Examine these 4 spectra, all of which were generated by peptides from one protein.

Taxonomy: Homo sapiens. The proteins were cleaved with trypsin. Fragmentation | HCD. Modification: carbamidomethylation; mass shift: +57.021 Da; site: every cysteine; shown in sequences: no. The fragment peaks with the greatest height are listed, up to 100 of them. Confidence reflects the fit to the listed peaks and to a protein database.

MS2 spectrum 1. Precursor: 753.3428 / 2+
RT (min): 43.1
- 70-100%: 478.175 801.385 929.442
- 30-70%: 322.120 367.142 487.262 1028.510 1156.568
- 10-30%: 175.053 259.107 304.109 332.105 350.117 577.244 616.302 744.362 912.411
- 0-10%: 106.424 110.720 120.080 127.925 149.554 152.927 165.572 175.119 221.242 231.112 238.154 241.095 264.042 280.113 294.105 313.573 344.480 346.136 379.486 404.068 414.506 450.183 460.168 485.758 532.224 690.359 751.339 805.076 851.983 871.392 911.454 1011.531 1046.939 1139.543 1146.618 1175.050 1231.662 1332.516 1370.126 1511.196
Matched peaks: 175.12 y1 +R, 487.26 y4 +PQS, 616.30 y5 +E, 744.36 y6 +Q, 801.39 y7 +G, 929.44 y8 +Q, 1028.51 y9 +V, 1156.57 y10 +Q, 350.12 b2 +(+42.01)-CF, 478.18 b3 +Q, 577.24 b4 +V, 912.41 y8-17, 1139.54 y10-17, 332.11 b2-18, 460.17 b3-18, 175.05 a1, 322.12 a2, 450.18 a3, 120.08 immonium F
Possible identities:
1) (+42.01)-CFQVQGQEPQSR (99%)

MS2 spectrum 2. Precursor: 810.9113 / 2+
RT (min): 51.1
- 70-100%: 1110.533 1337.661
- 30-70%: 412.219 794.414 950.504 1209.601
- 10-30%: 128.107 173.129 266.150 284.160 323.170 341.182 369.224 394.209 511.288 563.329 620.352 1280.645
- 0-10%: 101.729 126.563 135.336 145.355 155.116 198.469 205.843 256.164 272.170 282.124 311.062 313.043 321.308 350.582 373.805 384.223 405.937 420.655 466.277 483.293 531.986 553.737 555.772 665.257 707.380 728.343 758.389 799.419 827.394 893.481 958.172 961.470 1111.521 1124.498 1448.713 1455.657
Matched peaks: 272.17 y2 +PR, 369.22 y3 +P, 466.28 y4 +P, 563.33 y5 +P, 620.35 y6 +G, 707.38 y7 +S, 794.41 y8 +S, 893.48 y9 +V, 950.50 y10 +G, 1110.53 y11 +C, 555.77 y11^2+, 1209.60 y12 +V, 1280.65 y13 +A, 1337.66 y14 +G, 284.16 b2 +(+42.01)-LQ, 341.18 b3 +G, 412.22 b4 +A, 511.29 b5 +V, 728.34 b7 +CG, 266.15 b2-18, 323.17 b3-18, 394.21 b4-18, 128.11 a1, 256.16 a2, 384.22 a4, 483.29 a5
Possible identities:
1) (+42.01)-LQGAVCGVSSGPPPPR (99%)

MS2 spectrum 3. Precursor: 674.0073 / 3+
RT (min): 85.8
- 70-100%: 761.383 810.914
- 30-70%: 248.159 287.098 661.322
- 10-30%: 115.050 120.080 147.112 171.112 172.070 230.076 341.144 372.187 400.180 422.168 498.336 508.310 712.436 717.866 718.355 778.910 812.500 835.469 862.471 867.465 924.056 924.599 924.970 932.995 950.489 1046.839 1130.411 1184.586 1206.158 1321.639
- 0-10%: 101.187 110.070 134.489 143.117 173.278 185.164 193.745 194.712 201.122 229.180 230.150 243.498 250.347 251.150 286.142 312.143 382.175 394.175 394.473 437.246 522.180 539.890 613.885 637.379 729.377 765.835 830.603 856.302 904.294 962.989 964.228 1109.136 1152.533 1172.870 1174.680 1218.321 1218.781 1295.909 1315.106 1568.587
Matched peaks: 147.11 y1 +K, 248.16 y2 +T, 508.31 y4 +FI, 1184.59 y10, 1321.64 y11 +H, 661.32 y11^2+, 717.87 y12^2+ +I, 761.38 y13^2+ +S, 810.91 y14^2+ +V, 867.47 y15^2+ +L, 924.97 y16^2+ +D, 115.05 b2 +GG, 172.07 b3 +G, 287.10 b4 +D, 400.18 b5 +L, 230.15 y2-18, 382.18 b5-18, 372.19 a5, 201.12 internal SI, 230.08 internal GGD, 251.15 internal IH, 437.25 internal VSIH, 110.07 immonium H, 120.08 immonium F
Possible identities:
1) GGGDLVSIHSM(+15.99)AELEFITK (99%)

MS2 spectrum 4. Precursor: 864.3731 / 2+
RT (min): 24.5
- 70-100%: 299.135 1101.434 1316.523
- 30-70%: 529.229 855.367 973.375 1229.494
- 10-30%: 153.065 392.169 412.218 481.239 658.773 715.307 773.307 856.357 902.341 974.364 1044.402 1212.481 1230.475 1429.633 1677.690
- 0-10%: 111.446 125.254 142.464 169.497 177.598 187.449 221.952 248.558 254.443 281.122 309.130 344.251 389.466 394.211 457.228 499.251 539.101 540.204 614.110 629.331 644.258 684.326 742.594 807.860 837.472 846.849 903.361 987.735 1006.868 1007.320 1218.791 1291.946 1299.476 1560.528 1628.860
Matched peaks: 392.17 y3 +GCR, 529.23 y4 +H, 644.26 y5 +D, 773.31 y6 +E, 902.34 y7 +E, 973.38 y8 +A, 1044.40 y9 +A, 1101.43 y10 +G, 1229.49 y11 +Q, 1316.52 y12 +S, 658.77 y12^2+, 715.31 y13^2+ +L, 807.86 y15^2+ +GQ, 299.14 b3 +(+42.01)-AGQ, 412.22 b4 +L, 499.25 b5 +S, 684.33 b7 +QG, 1212.48 y11-17, 153.07 b2-18, 281.12 b3-18, 394.21 b4-18, 481.24 b5-18, 855.37 p-18^2+
Possible identities:
1) (+42.01)-AGQLSQGAAEEDHGCR (99%)

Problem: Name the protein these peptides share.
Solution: C-type mannose receptor 2 (MRC2, Q9UBG0).

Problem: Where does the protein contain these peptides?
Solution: GGGDLVSIHSMAELEFITK (413-431), AGQLSQGAAEEDHGCR (507-522), CFQVQGQEPQSR (983-994), LQGAVCGVSSGPPPPR (1238-1253).

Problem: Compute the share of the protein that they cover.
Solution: Coverage: 63 of 1479 residues, 4%.